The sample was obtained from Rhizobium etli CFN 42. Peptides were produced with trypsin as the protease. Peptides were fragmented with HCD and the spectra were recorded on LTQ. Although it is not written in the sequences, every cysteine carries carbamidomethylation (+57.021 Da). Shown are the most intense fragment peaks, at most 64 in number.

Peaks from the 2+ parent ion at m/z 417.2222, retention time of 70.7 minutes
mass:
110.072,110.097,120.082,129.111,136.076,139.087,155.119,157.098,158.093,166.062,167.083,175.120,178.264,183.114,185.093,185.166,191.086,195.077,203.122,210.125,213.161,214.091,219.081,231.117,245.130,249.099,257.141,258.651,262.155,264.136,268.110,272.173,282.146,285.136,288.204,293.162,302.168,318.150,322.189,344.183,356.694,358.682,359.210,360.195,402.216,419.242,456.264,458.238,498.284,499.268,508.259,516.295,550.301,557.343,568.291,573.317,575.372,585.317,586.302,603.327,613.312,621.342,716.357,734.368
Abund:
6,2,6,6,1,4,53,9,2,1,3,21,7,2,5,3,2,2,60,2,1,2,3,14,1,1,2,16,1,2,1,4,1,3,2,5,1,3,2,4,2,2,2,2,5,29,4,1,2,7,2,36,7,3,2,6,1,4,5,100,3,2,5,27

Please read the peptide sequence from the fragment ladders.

Precursor neutral mass is 832.430 Da (m/z 417.2222, charge state 2+).

Reading the y ions from the C-terminus, with water plus a proton (19.018) as the start:
y1 175.120: +156.102 = R
y2 322.189: +147.069 = F
y3 419.242: +97.053 = P
y4 516.295: +97.053 = P
y5 603.327: +87.032 = S
y6 734.368: +131.041 = M
The whole peptide (MH+) lies 99.07 above the last y ion, matching V

b ions, from the N-terminus, starting at a proton (1.007):
b2 231.117: +230.110 = possibly E + T, or M + V (order not shown)
b3 318.150: +87.033 = S

The sequence assigned to this spectrum is VMSPPFR, and its computed mass is 832.427 Da.

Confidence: 0.99
Fragment ions: 175.120 -> y1 | 322.189 -> y2 | 419.242 -> y3 | 516.295 -> y4 | 258.651 -> y4^2+ | 603.327 -> y5 | 302.168 -> y5^2+ | 734.368 -> y6 | 231.117 -> b2 | 318.150 -> b3 | 158.093 -> y1-NH3 | 402.216 -> y3-NH3 | 498.284 -> y4-H2O | 499.268 -> y4-NH3 | 585.317 -> y5-H2O | 586.302 -> y5-NH3 | 293.162 -> y5-H2O^2+ | 716.357 -> y6-H2O | 358.682 -> y6-H2O^2+ | 203.122 -> a2 | 157.098 -> SP-CO internal | 167.083 -> SP-H2O internal | 185.093 -> SP internal | 191.086 -> MS-CO internal | 219.081 -> MS internal | 245.130 -> PF internal | 264.136 -> SPP-H2O internal | 282.146 -> SPP internal | 120.082 -> imm F